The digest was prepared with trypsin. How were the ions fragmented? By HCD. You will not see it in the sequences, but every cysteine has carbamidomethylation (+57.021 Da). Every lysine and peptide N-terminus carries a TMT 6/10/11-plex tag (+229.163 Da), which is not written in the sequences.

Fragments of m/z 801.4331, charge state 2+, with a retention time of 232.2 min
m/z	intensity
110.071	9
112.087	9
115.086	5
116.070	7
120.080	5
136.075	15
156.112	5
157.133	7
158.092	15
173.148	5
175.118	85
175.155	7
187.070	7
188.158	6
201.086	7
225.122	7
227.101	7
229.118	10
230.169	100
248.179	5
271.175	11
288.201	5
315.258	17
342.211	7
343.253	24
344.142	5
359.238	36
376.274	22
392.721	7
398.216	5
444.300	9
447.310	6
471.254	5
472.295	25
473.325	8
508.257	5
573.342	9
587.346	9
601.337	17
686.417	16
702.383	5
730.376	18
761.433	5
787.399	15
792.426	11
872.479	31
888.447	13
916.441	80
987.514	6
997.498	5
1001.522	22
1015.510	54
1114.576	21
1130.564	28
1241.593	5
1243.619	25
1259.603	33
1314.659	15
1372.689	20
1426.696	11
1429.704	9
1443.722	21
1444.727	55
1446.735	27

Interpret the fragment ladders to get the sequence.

Precursor record: m/z 801.4331 | charge 2+ | neutral mass 1600.852 Da.

y ladder, starting at 19.018 for water plus a proton, read from the C-terminus:
y1 175.118: +156.100 = R
y2 288.201: +113.083 = L/I
y3 359.238: +71.037 = A
y5 587.346: +228.108 = tentatively D + L/I, or E + V, or M + P, order unknown
y6 686.417: +99.071 = V
y? 872.479: +186.062 = tentatively W, or A + D, or E + G, order unknown
y? 1001.522: +129.043 = E
y? 1130.564: +129.042 = E
y? 1259.603: +129.039 = E
Difference between MH+ and the last y ion: 342.26 = L/I with the terminal +229.16

The b ladder begins at 1.007 (a proton) and is read from the N-terminus:
b1 343.253: +342.246 = L/I with the terminal +229.16
b2 472.295: +129.042 = E
b3 601.337: +129.042 = E
b4 730.376: +129.039 = E
b5 787.399: +57.023 = G
b6 916.441: +129.042 = E
b7 1015.510: +99.069 = V
b8 1114.576: +99.066 = V
b9 1243.619: +129.043 = E
b10 1314.659: +71.040 = A
Whole peptide (MH+, less water) minus the last b ion: 269.19 = tentatively L/I + R, order unknown

The match is LEEEGEVVEALR (calculated mass 1600.851 Da). Telling L from I takes more than these masses.

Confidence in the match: high
Ions assigned: whole tag at 230.169; y1 at 175.118; b6 at 916.441; b7 at 1015.510; y3 at 359.238; y11 at 1259.603; y8 at 872.479; y10 at 1130.564; b2 at 472.295; b9 at 1243.619; b1 at 343.253; y9 at 1001.522; b8 at 1114.576; b4 at 730.376; a1 at 315.258; b3 at 601.337; y6 at 686.417; b5 at 787.399; b10 at 1314.659; y1-17 at 158.092; a6 at 888.447; y2-17 at 271.175; prec-18^2 at 792.426; int. EV at 229.118; y5 at 587.346; a2 at 444.300; immonium R-17 at 112.087; a3 at 573.342; int. EG at 187.070; int. EA at 201.086; y3-17 at 342.211; a7 at 987.514; y2 at 288.201; y11-18 at 1241.593; a4 at 702.383; y4-17 at 471.254; b7-18 at 997.498